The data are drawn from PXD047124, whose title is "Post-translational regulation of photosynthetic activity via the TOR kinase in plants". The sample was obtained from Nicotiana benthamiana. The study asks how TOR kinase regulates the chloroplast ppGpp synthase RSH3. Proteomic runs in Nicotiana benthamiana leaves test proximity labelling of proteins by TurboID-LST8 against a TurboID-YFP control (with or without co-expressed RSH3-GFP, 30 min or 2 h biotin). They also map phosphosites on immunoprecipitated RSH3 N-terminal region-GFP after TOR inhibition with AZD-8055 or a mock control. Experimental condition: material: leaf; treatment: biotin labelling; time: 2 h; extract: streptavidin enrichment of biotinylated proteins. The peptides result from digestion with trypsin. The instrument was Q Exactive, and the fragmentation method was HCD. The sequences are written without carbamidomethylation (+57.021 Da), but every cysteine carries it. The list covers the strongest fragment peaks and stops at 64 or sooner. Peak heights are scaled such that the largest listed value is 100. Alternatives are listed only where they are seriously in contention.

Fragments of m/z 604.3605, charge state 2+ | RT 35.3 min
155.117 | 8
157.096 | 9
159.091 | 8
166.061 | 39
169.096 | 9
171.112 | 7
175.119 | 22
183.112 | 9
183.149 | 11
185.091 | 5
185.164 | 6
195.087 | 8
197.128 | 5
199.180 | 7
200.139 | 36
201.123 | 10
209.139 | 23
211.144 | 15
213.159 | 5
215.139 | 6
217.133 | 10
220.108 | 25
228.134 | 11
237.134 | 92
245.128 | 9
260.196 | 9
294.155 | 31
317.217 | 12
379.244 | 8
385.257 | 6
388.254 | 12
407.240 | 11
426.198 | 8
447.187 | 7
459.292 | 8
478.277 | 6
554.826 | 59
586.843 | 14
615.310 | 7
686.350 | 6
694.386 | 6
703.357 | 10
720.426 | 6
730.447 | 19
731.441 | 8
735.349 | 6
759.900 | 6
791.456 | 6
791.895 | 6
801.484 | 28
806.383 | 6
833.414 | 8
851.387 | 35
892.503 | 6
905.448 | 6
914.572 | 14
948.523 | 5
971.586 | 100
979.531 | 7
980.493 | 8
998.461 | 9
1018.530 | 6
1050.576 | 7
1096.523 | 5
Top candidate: VHGLAGTLAAGLK [99%]
Modified residues: none
Molecular formula: C54H94N16O15
Theoretical neutral mass: 1206.7085 Da
Precursor error: -1.7 ppm
Intensity explained: 50%
Backbone bonds with an ion: 9 of 12
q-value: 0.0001
Assigned peaks:
971.586,y11
237.134,b2
554.826,y12(2+)
294.155,b3
801.484,y9
209.139,a2
730.447,y8
914.572,y10
388.254,y4
317.217,y3
407.240,b4
260.196,y2
379.244,a4
459.292,y5
195.087,internal-HG
171.112,internal-GL
478.277,b5
215.139,internal-TL
948.523,b11
197.128,internal-TL-H2O